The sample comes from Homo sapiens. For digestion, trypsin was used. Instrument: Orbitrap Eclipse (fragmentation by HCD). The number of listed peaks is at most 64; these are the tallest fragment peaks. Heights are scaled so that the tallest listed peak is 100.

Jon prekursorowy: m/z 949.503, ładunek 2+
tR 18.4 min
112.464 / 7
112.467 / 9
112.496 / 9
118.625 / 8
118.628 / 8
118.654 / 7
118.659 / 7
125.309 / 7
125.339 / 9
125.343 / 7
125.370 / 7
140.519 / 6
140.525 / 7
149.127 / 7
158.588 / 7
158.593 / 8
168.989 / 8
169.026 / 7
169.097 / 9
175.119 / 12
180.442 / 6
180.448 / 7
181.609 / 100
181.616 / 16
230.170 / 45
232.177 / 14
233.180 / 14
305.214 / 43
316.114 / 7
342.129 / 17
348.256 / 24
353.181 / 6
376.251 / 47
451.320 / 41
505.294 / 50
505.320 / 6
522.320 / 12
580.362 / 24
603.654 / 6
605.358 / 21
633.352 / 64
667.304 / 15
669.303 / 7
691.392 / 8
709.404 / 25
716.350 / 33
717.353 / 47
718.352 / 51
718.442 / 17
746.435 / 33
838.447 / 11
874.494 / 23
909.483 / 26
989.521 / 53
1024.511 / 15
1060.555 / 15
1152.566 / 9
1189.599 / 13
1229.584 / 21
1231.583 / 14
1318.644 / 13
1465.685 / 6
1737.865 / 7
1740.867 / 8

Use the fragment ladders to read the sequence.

For precursor m/z 949.503 and charge 2+: neutral mass 1896.991 Da.

From the C-terminus, the y series, with water plus one proton (19.018) as its origin:
y1 451.320: +432.302 = K(+304.21)
y2 580.362: +129.042 = E
y3 709.404: +129.042 = E
y4 838.447: +129.043 = E
y5 909.483: +71.036 = A
y6 1024.511: +115.028 = D
y7 1152.566: +128.055 = Q
From: last y ion; to: whole peptide (MH+); difference: 745.43 = an unread stretch

The b-ion series, read from the N-terminus, with a start of 1.007 (one proton):
b1 376.251: +375.244 = A with the terminal +304.21
b2 505.294: +129.043 = E
b3 633.352: +128.058 = Q
b4 746.435: +113.083 = L/I
b5 874.494: +128.059 = Q
b6 989.521: +115.027 = D
b7 1060.555: +71.034 = A
b8 1189.599: +129.044 = E
b9 1318.644: +129.045 = E
Going from the last b ion to the whole peptide (MH+ minus water): 561.34 = a gap, perhaps E + K(+304.21)

So the match is (tmtpro)-AEQLQDAEEEK(tmtpro), and its mass works out to 1896.993 Da. The mass differences alone cannot distinguish L from I.

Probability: 0.99
Peaks accounted for: cleaved tag (305.214), int. DAE (316.114), a1 (348.256), b1 (376.251), y1 (451.320), b2 (505.294), y2 (580.362), a3 (605.358), b3 (633.352), y3-H2O (691.392), y3 (709.404), a4 (718.442), b4 (746.435), y4 (838.447), b5 (874.494), y5 (909.483), b6 (989.521), y6 (1024.511), b7 (1060.555), y7 (1152.566), b8 (1189.599), b9 (1318.644)